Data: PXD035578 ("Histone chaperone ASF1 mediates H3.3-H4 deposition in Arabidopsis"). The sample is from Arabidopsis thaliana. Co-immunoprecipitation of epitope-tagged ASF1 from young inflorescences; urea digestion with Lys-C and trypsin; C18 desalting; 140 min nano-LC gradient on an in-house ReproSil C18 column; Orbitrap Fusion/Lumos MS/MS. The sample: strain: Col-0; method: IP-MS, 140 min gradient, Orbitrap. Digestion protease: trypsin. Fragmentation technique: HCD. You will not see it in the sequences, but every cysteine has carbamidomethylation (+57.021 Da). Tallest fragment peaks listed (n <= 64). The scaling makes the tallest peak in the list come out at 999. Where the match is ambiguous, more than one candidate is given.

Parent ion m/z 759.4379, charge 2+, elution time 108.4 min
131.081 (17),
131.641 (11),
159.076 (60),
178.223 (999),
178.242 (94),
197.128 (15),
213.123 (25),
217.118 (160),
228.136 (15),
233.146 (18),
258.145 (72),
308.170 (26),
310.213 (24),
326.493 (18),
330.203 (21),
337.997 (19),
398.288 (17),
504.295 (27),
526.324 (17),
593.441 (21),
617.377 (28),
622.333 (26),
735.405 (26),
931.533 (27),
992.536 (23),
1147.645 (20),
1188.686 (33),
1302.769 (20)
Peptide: SAVLNSLIGHPVLPT (90%)
Modifications: none
Molecular formula: C69H116N18O20
Calculated monoisotopic mass: 1516.8613 Da
Precursor error: -0.1 ppm
Share of listed intensity explained: 24%
Cleavages seen: 6 of 14
Neutral mass: 1516.861 Da
Cleavage: one end was not made by the enzyme
Marked peaks: 131.081 a2 | 159.076 b2 | 217.118 y2 | 258.145 b3 | 308.170 int(IGH) | 310.213 int(PVL) | 330.203 y3 | 526.324 y5 | 1147.645 y11 | 1188.686 b12